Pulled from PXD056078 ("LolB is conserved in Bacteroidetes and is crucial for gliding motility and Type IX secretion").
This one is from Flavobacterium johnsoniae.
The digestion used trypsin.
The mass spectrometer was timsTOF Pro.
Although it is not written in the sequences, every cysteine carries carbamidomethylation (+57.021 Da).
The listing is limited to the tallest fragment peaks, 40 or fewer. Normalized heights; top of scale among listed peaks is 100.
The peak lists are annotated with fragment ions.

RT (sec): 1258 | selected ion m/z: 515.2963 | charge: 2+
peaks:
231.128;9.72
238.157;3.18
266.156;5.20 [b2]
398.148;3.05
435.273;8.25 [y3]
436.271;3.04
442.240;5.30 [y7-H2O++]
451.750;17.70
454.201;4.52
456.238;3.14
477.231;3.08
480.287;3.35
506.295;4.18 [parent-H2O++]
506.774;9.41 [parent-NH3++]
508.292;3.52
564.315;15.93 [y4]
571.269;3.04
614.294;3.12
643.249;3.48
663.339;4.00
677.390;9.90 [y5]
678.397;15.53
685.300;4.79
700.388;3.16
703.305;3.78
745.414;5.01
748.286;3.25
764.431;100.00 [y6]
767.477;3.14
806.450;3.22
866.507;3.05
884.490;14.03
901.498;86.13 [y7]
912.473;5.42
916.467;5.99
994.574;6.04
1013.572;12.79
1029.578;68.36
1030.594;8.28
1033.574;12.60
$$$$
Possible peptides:
1. KHSLEFLR - confident, 99%
Share of listed intensity explained: 50%; Bond coverage: 5 of 7; Neutral mass: 1028.578 Da